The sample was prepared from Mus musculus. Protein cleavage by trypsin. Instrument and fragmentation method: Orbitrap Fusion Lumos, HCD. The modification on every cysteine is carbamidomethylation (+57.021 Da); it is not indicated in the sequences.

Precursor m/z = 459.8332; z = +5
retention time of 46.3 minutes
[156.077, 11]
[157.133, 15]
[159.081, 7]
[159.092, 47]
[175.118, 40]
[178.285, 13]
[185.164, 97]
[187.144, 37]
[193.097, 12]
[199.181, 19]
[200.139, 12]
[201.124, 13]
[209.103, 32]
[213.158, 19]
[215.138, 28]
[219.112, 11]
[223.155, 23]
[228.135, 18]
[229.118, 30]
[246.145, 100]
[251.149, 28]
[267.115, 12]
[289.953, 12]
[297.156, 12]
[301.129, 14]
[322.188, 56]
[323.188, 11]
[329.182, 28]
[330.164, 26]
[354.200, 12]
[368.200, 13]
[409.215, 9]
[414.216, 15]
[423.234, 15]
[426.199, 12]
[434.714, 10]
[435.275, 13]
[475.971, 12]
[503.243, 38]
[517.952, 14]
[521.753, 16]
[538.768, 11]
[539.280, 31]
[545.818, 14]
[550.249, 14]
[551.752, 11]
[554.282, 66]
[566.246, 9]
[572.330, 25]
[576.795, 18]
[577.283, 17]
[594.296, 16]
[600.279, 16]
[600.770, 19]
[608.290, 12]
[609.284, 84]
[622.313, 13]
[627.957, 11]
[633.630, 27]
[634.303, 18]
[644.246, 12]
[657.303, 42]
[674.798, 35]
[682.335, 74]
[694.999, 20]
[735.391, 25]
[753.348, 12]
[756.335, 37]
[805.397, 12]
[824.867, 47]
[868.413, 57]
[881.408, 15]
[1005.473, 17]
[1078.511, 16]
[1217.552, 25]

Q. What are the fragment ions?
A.
- y1+ +R, 175.12
- y5+, 554.28
- y6+ +Q, 682.34
- y7+ +W, 868.41
- y7++, 434.71
- y8+ +H, 1005.47
- y8++, 503.24
- y10+ +PD, 1217.55
- y10++, 609.28
- y11++ +M, 674.80
- y12++ +Y, 756.34
- y13++ +H, 824.87
- y13+++, 550.25
- y14++ +I, 881.41
- y15+++ +H, 633.63
- y16+++ +A, 657.30
- y17+++ +L, 695.00
- b2+ +VI, 213.16
- y7-NH3++, 426.20
- y9-H2O++, 551.75
- y10-H2O++, 600.28
- y10-NH3++, 600.77
- a2+, 185.16
- internal AH, 209.10
- internal HI-CO, 223.16
- internal HI, 251.15
- internal HY, 301.13
- internal LAH, 322.19
- internal IHY, 414.22
- internal ILAH, 435.28
- immonium W, 159.09

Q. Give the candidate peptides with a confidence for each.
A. VILAHIHYMPDHWQGNAHR (high)

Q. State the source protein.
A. Autophagy-related protein 9A (Atg9a, Q68FE2), residues 440 to 458.

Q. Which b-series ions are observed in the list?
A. b2.

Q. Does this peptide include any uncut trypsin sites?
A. None present.

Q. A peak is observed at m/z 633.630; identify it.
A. The peak at m/z 633.630 comes from y15+++, that is, the last 15 residues (HIHYMPDHWQGNAHR), charge 3+.